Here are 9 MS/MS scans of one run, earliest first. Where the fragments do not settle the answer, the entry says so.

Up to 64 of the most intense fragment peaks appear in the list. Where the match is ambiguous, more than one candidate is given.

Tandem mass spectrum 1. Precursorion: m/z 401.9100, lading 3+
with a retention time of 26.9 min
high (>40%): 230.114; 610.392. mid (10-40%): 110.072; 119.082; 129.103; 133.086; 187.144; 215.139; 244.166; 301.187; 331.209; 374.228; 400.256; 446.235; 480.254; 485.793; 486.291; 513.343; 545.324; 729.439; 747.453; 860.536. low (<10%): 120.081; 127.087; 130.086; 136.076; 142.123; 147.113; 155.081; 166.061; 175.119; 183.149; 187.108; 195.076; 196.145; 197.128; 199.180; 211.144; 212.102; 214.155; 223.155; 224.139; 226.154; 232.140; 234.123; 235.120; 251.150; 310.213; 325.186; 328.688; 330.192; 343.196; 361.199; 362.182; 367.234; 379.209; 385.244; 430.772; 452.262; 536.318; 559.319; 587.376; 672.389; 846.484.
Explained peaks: 610.392 y6; 230.114 int TQ; 747.453 y7; 301.187 y3; 110.072 imm(H); 545.324 y10 2+; 860.536 y8; 400.256 y4; 486.291 y9-NH3 2+; 215.139 b2; 374.228 y7 2+; 244.166 y2; 187.144 a2; 129.103 y1-H2O; 513.343 y5; 480.254 int TQIH; 251.150 int IH; 147.113 y1; 197.128 b2-H2O; 211.144 int PL; 343.196 b3; 183.149 int PL-CO; 223.155 int IH-CO; 226.154 y2-H2O; 430.772 y8 2+; 212.102 int TQ-H2O; 130.086 y1-NH3; 379.209 int QIH; 536.318 y10-H2O 2+; 367.234 int PLVG; 127.087 int GP-CO; 310.213 int PLV; 325.186 b3-H2O; 235.120 int HP; 672.389 b6-H2O; 155.081 int GP
Plausible peptides:
1. ITQIHPLVGPK as its M+1 isotope (prob. 90%)
Elemental formula: C56H95N15O14
Theoretical neutral mass: 1201.7183 Da
Matched intensity: 72%

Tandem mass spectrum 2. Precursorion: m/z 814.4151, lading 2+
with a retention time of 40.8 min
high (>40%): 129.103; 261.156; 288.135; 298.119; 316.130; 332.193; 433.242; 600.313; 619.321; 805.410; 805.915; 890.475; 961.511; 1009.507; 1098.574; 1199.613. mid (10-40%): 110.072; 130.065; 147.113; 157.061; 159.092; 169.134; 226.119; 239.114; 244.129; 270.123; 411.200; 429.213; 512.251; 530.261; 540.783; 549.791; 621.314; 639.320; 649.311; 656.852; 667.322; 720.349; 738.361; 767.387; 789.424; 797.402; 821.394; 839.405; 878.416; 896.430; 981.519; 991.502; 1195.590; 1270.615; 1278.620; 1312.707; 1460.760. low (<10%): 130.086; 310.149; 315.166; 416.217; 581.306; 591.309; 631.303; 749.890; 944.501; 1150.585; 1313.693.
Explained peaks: 316.130 b2; 961.511 y9; 805.915 precursor-H2O 2+ 13C; 805.410 precursor-H2O 2+; 1098.574 y10; 1199.613 y11; 261.156 y2; 890.475 y8; 288.135 a2; 129.103 y1-H2O; 619.321 y5; 600.313 y11 2+; 332.193 y3; 433.242 y4; 298.119 b2-H2O; 1009.507 b9; 549.791 y10 2+; 789.424 y7; 159.092 imm(W); 738.361 b6; 656.852 y12 2+; 991.502 b9-H2O; 244.129 y2-NH3; 147.113 y1; 667.322 b5; 649.311 b5-H2O; 878.416 b8-H2O; 239.114 int TH; 896.430 b8; 1195.590 b10; 512.251 b4-H2O; 110.072 imm(H); 429.213 b3; 839.405 b7; 1312.707 y12; 411.200 b3-H2O; 821.394 b7-H2O; 981.519 a9; 530.261 b4; 720.349 b6-H2O; 1278.620 b11-H2O; 540.783 y10-H2O 2+; 749.890 y13 2+; 591.309 y11-H2O 2+; 310.149 int THA; 315.166 y3-NH3; 130.086 y1-NH3; 416.217 y4-NH3
Plausible peptides:
1. EWITHATGIWTANK (prob. 99%)
Elemental formula: C75H110N20O21
Theoretical neutral mass: 1626.8154 Da
Precursor mass error: +0.1 ppm
Matched intensity: 87%

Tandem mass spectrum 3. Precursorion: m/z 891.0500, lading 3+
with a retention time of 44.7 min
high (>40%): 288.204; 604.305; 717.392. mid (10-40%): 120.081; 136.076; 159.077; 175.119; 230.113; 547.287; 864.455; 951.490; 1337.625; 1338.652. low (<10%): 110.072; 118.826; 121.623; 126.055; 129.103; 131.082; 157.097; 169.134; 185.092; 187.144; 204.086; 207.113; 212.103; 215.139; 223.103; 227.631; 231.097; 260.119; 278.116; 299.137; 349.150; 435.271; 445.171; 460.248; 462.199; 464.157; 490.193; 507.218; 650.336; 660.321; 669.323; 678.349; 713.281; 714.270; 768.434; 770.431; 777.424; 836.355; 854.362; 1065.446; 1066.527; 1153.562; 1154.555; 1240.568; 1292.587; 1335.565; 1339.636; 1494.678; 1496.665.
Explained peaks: 604.305 y6; 288.204 y2; 717.392 y7; 136.076 imm(Y); 230.113 b3; 951.490 y9; 1337.625 y13; 120.081 imm(F); 547.287 y5; 864.455 y8; 175.119 y1; 159.077 b2; 1154.555 y11 13C; 1066.527 y10; 713.281 int PSYYSD; 1240.568 y12; 854.362 b8; 660.321 y13-H2O 2+; 462.199 int YNPS; 669.323 y13 2+; 1153.562 y11; 460.248 y4; 185.092 int PS; 836.355 b8-H2O; 507.218 b5; 490.193 b5-NH3; 349.150 int AYN; 212.103 b3-H2O; 278.116 int YN; 299.137 int NPS; 131.082 a2; 157.097 int PS-CO
Plausible peptides:
1. SAAYNPSYYSDN[Deamidated]PSSDSFLGSGDLR (prob. 90%)
2. SAAYNPSYYSDNPSSDSFLGSGDLR as its M+1 isotope (prob. 10%)
Elemental formula: C115H163N29O45
Theoretical neutral mass: 2670.1358 Da
Precursor mass error: -2.8 ppm
Matched intensity: 74%

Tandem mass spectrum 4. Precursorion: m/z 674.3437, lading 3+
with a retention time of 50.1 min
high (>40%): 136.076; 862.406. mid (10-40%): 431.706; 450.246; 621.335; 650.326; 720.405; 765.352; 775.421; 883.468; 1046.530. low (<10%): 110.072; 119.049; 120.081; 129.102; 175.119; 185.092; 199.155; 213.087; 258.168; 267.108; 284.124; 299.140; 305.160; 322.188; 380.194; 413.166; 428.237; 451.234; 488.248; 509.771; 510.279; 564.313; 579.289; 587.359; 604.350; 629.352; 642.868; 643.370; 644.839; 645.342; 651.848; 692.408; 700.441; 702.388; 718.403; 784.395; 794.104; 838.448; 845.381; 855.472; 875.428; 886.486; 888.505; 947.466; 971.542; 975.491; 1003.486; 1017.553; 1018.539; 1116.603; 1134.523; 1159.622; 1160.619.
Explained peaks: 862.406 y8; 136.076 imm(Y); 883.468 b8; 650.326 y6; 431.706 y8 2+; 720.405 b7; 1046.530 b9; 765.352 y7; 450.246 y4; 621.335 b6; 451.234 b4; 213.087 int PD; 175.119 y1; 564.313 b5; 579.289 y5; 322.188 b3; 692.408 a7; 1018.539 a9; 284.124 int PDA; 975.491 y9; 855.472 a8; 1160.619 b10 13C; 185.092 int PD-CO; 110.072 imm(H); 1159.622 b10; 120.081 imm(F); 845.381 y8-NH3; 413.166 int PDAE; 702.388 b7-H2O; 267.108 int HE; 488.248 y9 2+; 305.160 y2-NH3; 380.194 int LHE
Plausible peptides:
1. ALHELGVYYLPDAEGAFR (prob. 99%)
Elemental formula: C94H137N23O27
Theoretical neutral mass: 2020.0054 Da
Precursor mass error: +1.9 ppm
Matched intensity: 79%

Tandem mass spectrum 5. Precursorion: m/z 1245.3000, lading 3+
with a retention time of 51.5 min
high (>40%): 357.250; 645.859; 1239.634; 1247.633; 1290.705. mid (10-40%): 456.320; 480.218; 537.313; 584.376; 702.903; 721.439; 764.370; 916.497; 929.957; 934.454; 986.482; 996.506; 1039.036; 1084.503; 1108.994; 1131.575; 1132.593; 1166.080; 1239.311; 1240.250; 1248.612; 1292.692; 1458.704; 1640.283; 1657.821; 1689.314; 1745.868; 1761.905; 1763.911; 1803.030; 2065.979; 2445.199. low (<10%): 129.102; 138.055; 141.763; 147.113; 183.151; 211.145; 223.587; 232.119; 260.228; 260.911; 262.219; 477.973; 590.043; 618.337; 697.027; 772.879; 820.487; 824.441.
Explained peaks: 357.250 y3; 1290.705 y11; 645.859 y11 2+; 721.439 y6; 916.497 b8; 456.320 y4; 1131.575 b10; 1761.905 y15; 764.370 b14-NH3 2+; 929.957 b17 2+; 1657.821 b15; 986.482 b18 2+; 584.376 y5; 1239.311 precursor-NH3 3+; 618.337 b5; 147.113 y1; 772.879 b14 2+; 211.145 int LP; 129.102 y1-H2O; 183.151 int LP-CO
Plausible peptides:
1. LRGQYQGLSQDPNSLSNLDQDLPNNMIHQVPIK as its M+1 isotope (prob. 65%)
2. LRGQYQGLSQDPNSLSNLDQ[Deamidated]DLPNNMIHQVPIK (prob. 15%)
3. LRGQYQGLSQDPNSLSN[Deamidated]LDQDLPNNMIHQVPIK (prob. 5%)

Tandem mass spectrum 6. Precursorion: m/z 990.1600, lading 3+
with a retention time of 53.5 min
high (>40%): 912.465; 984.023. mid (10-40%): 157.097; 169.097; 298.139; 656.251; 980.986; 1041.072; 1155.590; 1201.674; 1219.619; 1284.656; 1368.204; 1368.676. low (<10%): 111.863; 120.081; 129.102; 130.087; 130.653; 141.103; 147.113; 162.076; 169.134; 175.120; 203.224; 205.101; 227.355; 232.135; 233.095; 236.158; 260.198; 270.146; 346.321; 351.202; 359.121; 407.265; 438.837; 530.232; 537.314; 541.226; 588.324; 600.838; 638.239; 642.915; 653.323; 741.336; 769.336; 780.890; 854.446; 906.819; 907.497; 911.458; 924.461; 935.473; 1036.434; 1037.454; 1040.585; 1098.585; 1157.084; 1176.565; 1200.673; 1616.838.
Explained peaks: 984.023 y17 2+; 912.465 y25 3+; 298.139 int PAE; 1219.619 y22 2+; 1155.590 y20 2+; 1368.204 y25 2+; 1201.674 y10 13C; 205.101 a2; 541.226 int PAEGAD; 120.081 imm(F); 407.265 y3; 1200.673 y10; 1616.838 y13; 233.095 b2; 351.202 int PGPV; 260.198 y2; 359.121 int GADD; 530.232 b5; 147.113 y1; 600.838 y10 2+; 130.087 y1-NH3; 129.102 y1-H2O
Plausible peptides:
1. TMPAEGADDIPGPVTWEPRPENSIFLK as its M+1 isotope (prob. 90%)
Elemental formula: C133H203N33O42S
Theoretical neutral mass: 2966.4484 Da
Matched intensity: 54%

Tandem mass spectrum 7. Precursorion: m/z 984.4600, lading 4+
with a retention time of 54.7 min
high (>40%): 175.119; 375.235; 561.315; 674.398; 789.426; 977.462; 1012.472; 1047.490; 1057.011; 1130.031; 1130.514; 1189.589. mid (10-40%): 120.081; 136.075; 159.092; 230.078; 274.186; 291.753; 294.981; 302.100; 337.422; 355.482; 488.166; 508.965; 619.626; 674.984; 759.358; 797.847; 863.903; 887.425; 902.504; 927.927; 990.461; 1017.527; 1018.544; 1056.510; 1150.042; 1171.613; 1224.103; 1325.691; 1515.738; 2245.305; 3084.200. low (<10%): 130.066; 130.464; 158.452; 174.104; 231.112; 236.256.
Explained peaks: 1189.589 y10; 561.315 y4; 375.235 y3; 674.398 y5; 1130.031 b20 2+; 789.426 y6; 977.462 b17 2+; 1047.490 b19-H2O 2+; 1012.472 b18-NH3 2+; 175.119 y1; 120.081 imm(F); 927.927 b16 2+; 1017.527 y8; 887.425 b7; 1150.042 b21-NH3 2+; 902.504 y7; 159.092 imm(W); 274.186 y2; 302.100 int GED; 230.078 int N[Deamidated]N
Plausible peptides:
1. NLHTHHFPSPLSN[Deamidated]NQEVSAFGEDGEGDDLDLWTVR (prob. 35%)
2. NLHTHHFPSPLSNN[Deamidated]QEVSAFGEDGEGDDLDLWTVR (prob. 35%)
3. NLHTHHFPSPLSNNQ[Deamidated]EVSAFGEDGEGDDLDLWTVR (prob. 20%)

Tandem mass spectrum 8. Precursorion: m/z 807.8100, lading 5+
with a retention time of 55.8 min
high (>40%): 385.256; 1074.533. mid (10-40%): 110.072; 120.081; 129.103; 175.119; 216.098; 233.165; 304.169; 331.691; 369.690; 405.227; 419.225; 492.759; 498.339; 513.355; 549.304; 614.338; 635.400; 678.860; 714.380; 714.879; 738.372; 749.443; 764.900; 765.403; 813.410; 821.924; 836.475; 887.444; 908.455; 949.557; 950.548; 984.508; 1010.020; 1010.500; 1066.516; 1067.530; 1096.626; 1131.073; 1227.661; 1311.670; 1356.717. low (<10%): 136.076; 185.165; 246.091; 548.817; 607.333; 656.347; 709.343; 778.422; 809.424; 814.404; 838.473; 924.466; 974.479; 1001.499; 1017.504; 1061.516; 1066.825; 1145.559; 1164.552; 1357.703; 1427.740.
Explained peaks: 385.256 y3; 1074.533 b19 2+; 836.475 y7; 120.081 imm(F); 821.924 y14 2+; 492.759 b8 2+; 949.557 y8; 714.879 y12 2+ 13C; 369.690 b6 2+; 714.380 y12 2+; 1096.626 y9; 419.225 b7 2+; 1131.073 b20 2+; 304.169 b5 2+; 984.508 b8; 549.304 b9 2+; 678.860 y11 2+; 498.339 y4; 765.403 y13 2+ 13C; 110.072 imm(H); 887.444 y15 2+; 175.119 y1; 1227.661 y10; 764.900 y13 2+; 813.410 y14-NH3 2+; 635.400 y5; 738.372 b6; 749.443 y6; 216.098 int NT; 1356.717 y11; 908.455 y24 3+; 614.338 y10 2+; 1010.020 b18 2+; 1001.499 b18-NH3 2+; 246.091 int NM; 656.347 b11 2+; 548.817 y9 2+; 1427.740 y12; 607.333 b5; 1017.504 y27 3+
Plausible peptides:
1. KNLHNMVFIVDPAHETTAELMNTAEMFLSNHIPLR as its M+1 isotope (prob. 90%)
Elemental formula: C178H281N49O52S3
Theoretical neutral mass: 4033.0012 Da
Matched intensity: 74%

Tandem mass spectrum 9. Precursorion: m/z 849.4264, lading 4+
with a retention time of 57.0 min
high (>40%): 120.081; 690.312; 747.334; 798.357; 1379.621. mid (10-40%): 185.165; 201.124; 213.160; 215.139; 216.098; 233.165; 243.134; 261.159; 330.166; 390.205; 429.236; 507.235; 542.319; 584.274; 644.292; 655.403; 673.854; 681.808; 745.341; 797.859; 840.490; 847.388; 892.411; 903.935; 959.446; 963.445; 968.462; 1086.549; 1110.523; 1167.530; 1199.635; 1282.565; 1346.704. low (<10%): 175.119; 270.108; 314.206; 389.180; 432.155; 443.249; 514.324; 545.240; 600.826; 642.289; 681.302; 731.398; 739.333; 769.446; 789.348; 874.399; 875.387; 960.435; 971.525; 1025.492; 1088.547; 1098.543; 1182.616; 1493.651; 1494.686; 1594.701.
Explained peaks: 690.312 y12 2+; 798.357 y14 2+ 13C; 1379.621 y12; 120.081 imm(F); 747.334 y13 2+; 1086.549 b10; 745.341 y6; 1167.530 y10; 847.388 y15 2+; 892.411 y7; 243.134 int IE; 797.859 y14 2+; 963.445 y8; 213.160 b2; 185.165 a2; 507.235 y4; 1199.635 b11; 644.292 y5; 542.319 b5; 584.274 y10 2+; 840.490 b8; 903.935 y16 2+; 390.205 int FIE; 215.139 int LT; 429.236 b4; 261.159 int IF; 968.462 y17 2+; 233.165 int IF-CO; 1346.704 b12; 330.166 int LTD; 216.098 int TN; 681.808 y12-H2O 2+ 13C; 655.403 b6; 959.446 y17-H2O 2+; 201.124 int VT; 1282.565 y11; 1110.523 y9; 789.348 y14-NH3 2+; 971.525 b9; 681.302 y12-H2O 2+; 874.399 y7-H2O; 175.119 y1; 1594.701 y14; 514.324 a5; 443.249 int LTDI; 270.108 int PDG; 875.387 y7-NH3; 432.155 int NAMD; 1182.616 b11-NH3; 314.206 b3; 1098.543 y19 2+; 769.446 b7; 1493.651 y13
Plausible peptides:
1. VLTDILNAMDIFIELVTNPDGFAFTHSMNR (prob. 99%)
Elemental formula: C152H236N38O46S2
Theoretical neutral mass: 3393.6737 Da
Precursor mass error: +0.8 ppm
Matched intensity: 93%

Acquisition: Source species: Homo sapiens. Protease: trypsin. Fragmentation was done with HCD.